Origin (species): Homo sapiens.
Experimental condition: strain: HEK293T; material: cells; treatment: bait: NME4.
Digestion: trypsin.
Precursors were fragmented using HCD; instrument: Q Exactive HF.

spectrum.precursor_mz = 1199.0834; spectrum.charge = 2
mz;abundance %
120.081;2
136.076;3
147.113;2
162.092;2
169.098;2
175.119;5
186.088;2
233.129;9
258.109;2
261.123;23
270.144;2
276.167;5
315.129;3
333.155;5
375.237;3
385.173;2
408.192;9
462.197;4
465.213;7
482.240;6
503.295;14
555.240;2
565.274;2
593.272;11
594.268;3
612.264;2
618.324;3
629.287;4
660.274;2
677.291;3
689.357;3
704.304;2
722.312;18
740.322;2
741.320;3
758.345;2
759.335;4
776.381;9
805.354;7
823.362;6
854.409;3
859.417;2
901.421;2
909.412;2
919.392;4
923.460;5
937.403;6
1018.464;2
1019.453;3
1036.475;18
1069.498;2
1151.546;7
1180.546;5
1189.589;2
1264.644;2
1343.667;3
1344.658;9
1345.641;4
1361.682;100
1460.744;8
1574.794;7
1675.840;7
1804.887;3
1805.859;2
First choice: [Delta:H(2)C(2)]-YAFGQETNVPLNNFSADQVTR, fairly confident
PTMs: an acetaldehyde adduct on the N-terminus | Matched intensity: 82% | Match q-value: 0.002 | Protein: NADH dehydrogenase [ubiquinone] 1 alpha subcomplex subunit 2 (NDUFA2, O43678) | Species: Homo sapiens | Measured neutral mass: 2396.152 Da
Identified fragments: {"120.08": "Imm-F", "136.08": "Imm-Y", "162.09": "a(1)", "175.12": "y(1)", "186.09": "internal GQ", "233.13": "a(2)", "258.11": "internal QE", "261.12": "b(2)", "276.17": "y(2)", "315.13": "internal GQE", "333.16": "internal FGQ", "375.24": "y(3)", "408.19": "b(3)", "462.20": "internal FGQE", "465.21": "b(4)", "503.30": "y(4)", "565.27": "a(5)", "593.27": "b(5)", "618.32": "y(5)", "689.36": "y(6)", "704.30": "b(6)-H2O", "722.31": "b(6)", "805.35": "b(7)-H2O", "823.36": "b(7)", "909.41": "a(8)", "919.39": "b(8)-H2O", "923.46": "y(8)", "937.40": "b(8)", "1018.46": "b(9)-H2O", "1019.45": "b(9)-NH3", "1036.48": "b(9)", "1151.55": "y(10)", "1343.67": "y(12)-H2O", "1344.66": "y(12)-NH3", "1361.68": "y(12)", "1460.74": "y(13)", "1574.79": "y(14)", "1675.84": "y(15)", "1804.89": "y(16)"}